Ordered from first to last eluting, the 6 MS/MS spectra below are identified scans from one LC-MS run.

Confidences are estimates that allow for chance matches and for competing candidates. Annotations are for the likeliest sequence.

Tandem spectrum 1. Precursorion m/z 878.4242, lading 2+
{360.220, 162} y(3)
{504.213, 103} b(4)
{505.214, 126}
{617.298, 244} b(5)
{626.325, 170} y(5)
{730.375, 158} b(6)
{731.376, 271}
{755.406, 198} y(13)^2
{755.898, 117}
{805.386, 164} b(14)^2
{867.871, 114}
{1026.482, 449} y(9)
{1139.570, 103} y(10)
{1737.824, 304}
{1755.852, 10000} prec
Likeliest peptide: MDKELLGEDVHEVNK
Est. probability: 0.90
Mass error: -9.7 ppm
Bond coverage: 7 of 14
Protein match: Type III restriction protein res subunit (Amuc_1522, B2ULF6)

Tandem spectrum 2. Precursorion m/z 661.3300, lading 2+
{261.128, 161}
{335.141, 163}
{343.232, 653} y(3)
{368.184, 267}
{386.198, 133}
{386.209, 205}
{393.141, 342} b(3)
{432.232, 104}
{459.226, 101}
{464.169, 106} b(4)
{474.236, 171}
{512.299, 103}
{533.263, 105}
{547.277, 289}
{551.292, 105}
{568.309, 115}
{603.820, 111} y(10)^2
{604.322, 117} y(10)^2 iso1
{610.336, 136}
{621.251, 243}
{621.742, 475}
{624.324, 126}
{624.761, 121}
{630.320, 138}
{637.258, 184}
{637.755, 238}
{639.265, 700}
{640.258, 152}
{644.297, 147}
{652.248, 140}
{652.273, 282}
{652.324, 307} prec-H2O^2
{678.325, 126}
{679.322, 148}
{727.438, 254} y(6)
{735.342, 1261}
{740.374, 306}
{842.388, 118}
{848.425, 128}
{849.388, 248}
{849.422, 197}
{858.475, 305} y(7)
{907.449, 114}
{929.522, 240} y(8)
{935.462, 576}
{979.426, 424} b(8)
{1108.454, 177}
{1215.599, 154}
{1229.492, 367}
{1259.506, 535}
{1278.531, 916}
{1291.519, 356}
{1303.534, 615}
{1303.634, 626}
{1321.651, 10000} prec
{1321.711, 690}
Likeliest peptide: DNYAMLRDPVK
Est. probability: 0.90
Mass error: -3.2 ppm
Bond coverage: 5 of 10
Protein match: Transcription termination factor Rho (rho, B2UR37)

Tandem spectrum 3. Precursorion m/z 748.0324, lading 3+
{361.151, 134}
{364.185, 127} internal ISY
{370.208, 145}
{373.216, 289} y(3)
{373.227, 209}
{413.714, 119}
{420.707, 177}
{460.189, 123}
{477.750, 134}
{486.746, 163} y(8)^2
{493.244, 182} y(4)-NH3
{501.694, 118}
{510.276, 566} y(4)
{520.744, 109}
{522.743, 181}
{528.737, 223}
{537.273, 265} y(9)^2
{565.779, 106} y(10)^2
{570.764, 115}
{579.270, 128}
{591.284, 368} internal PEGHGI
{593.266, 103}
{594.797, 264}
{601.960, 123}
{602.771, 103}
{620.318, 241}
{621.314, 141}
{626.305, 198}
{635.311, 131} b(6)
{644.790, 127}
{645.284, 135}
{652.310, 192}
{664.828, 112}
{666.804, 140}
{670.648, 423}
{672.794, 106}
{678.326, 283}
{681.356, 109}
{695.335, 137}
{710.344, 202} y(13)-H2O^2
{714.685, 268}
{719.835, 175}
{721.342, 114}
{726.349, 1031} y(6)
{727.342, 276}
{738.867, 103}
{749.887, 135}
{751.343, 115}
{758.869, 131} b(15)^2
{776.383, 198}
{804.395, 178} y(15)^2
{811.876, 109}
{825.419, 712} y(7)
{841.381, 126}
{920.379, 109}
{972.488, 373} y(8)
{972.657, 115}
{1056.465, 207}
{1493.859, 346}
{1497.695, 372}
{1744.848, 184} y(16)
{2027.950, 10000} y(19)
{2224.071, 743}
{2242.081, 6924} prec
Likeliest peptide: TLPEGHGISYGGTFVTDHPTR
Est. probability: 0.99
Mass error: -2.7 ppm
Bond coverage: 10 of 20
Protein match: Alanine racemase (Amuc_2011, B2UP50)

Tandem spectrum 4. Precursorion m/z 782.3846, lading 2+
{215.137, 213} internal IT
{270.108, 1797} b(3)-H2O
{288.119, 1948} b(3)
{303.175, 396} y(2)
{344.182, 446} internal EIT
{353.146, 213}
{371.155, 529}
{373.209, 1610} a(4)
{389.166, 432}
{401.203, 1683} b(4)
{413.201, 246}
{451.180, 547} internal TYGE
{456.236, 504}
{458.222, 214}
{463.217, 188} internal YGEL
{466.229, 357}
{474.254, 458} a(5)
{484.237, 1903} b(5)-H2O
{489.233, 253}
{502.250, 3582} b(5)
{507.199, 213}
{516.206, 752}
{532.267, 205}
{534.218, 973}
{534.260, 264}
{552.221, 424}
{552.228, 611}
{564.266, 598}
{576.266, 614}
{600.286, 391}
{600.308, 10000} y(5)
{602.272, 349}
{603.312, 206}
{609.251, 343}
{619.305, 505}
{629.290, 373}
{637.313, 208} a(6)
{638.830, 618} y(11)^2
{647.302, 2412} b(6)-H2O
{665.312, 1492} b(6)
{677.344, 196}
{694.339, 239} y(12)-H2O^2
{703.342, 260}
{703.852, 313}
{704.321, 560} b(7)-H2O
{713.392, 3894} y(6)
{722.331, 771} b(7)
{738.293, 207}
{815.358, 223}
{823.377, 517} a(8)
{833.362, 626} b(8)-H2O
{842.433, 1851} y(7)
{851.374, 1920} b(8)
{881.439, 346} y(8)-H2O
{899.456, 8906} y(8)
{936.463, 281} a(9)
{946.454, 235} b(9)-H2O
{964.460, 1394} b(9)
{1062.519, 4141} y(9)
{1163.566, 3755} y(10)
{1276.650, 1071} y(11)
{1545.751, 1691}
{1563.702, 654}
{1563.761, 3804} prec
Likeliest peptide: ASEITYGELPEAQR
Est. probability: 0.99
Mass error: -1.9 ppm
Bond coverage: 8 of 13
Protein match: Chaperone protein ClpB (clpB, B2UQD4)

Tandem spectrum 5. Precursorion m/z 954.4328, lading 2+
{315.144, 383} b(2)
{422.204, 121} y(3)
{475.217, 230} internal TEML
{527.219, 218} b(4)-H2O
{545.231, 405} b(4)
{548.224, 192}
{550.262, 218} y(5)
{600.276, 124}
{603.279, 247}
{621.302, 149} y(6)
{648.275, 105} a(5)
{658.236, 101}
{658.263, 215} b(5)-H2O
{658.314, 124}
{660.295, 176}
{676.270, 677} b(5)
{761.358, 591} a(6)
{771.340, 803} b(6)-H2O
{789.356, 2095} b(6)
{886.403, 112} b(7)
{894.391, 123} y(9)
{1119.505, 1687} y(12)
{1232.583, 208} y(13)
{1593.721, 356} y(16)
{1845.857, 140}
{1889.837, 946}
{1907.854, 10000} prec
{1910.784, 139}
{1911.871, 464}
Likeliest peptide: WQTEMLPAGGTDAGAM[+15.9949]QK
Est. probability: 0.99
Mass error: -2.2 ppm
Bond coverage: 9 of 17
Protein match: Peptidase M42 family protein (Amuc_0867, B2UQG5)

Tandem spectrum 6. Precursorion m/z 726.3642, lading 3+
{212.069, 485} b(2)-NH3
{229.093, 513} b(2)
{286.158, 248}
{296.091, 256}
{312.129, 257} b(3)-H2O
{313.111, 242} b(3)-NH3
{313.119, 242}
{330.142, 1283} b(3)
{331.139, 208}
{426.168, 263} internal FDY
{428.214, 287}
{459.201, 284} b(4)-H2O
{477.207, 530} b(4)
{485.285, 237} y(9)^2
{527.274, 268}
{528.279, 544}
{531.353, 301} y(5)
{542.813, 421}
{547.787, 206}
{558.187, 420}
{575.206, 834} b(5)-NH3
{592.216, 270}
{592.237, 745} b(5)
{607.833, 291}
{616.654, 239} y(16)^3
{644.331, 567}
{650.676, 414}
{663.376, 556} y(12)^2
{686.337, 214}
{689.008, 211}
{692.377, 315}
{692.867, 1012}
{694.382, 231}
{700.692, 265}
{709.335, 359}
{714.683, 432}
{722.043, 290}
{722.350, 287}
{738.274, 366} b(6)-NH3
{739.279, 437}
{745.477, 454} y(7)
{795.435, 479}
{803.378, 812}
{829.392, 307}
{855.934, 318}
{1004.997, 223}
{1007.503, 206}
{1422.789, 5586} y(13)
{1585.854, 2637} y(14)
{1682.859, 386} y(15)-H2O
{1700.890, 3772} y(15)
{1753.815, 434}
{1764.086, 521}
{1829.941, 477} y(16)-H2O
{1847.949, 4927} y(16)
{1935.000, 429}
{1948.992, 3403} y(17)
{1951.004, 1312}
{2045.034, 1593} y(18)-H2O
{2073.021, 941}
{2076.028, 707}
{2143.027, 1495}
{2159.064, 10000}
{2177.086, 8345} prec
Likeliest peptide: NNTFDYPIENSHTLGTLLK
Est. probability: 0.99
Mass error: -4.3 ppm
Bond coverage: 9 of 18
Protein match: Sulfatase (Amuc_0953, B2UQQ0)

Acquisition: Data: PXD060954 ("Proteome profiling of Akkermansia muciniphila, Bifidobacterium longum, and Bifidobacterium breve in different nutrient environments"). Sampled organism(s): Akkermansia muciniphila ATCC BAA-835. Sample conditions: strain: ATCC BAA-835; treatment: monoculture; medium: BHI base medium; material: cell pellet; time: 24 h. Proteolysis: trypsin. Measured on timsTOF Pro.